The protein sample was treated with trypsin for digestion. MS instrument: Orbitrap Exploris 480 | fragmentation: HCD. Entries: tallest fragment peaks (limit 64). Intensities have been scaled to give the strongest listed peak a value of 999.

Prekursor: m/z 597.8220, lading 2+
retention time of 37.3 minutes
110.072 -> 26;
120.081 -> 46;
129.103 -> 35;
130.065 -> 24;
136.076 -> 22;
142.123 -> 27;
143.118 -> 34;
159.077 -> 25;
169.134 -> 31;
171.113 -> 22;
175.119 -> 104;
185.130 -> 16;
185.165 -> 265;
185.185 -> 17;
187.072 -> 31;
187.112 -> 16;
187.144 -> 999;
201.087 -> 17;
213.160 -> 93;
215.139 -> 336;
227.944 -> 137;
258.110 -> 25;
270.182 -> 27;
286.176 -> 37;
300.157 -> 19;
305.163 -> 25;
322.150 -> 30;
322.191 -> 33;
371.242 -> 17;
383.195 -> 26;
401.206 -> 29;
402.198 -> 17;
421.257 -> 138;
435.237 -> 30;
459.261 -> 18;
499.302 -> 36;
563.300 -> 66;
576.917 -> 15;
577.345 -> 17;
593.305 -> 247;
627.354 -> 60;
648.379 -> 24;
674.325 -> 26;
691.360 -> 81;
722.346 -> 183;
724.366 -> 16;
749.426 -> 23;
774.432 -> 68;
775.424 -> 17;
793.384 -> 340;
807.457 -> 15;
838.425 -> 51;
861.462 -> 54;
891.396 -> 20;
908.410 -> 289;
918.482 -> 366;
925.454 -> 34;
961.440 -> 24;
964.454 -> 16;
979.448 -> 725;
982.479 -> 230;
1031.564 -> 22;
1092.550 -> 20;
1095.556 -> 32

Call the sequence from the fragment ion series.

The precursor, m/z 597.8220 with charge state 2+, has neutral mass 1193.629 Da.

The y ions, taken from the C-terminus, build up from water plus a proton (19.018):
y1 175.119: +156.101 = R
y2 322.150: +147.031 = M(+15.99)
y3 435.237: +113.087 = L/I
y4 563.300: +128.063 = Q
y5 691.360: +128.060 = Q
y6 838.425: +147.065 = F
y7 925.454: +87.029 = S
y8 982.479: +57.025 = G
y9 1095.556: +113.077 = L/I
Last y ion to whole peptide (MH+): 99.08 = V

Start at 1.007 (a proton) and follow the b series from the N-terminus:
b2 213.160: +212.153 = a gap, perhaps L/I + V
b3 270.182: +57.022 = G

Sequence matched: VLGSFQQLM[+15.9949]R (theoretical mass 1193.623 Da). Note that the steps do not separate L from I.

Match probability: 0.99
Ions assigned: 120.081 -> imm(F) | 175.119 -> y1 | 185.165 -> a2 | 213.160 -> b2 | 270.182 -> b3 | 322.150 -> y2 | 371.242 -> y3-CH4SO | 435.237 -> y3 | 499.302 -> y4-CH4SO | 563.300 -> y4 | 627.354 -> y5-CH4SO | 674.325 -> y5-NH3 | 691.360 -> y5 | 774.432 -> y6-CH4SO | 838.425 -> y6 | 861.462 -> y7-CH4SO | 918.482 -> y8-CH4SO | 925.454 -> y7 | 964.454 -> y8-H2O | 982.479 -> y8 | 1031.564 -> y9-CH4SO | 1095.556 -> y9
Probable second peptide in the scan: TLADAEGDVFR (2+), giving 215.139 -> b2 | 286.176 -> b3 | 401.206 -> b4 | 421.257 -> y3 | 593.305 -> y5 | 722.346 -> y6 | 793.384 -> y7 | 908.410 -> y8 | 979.448 -> y9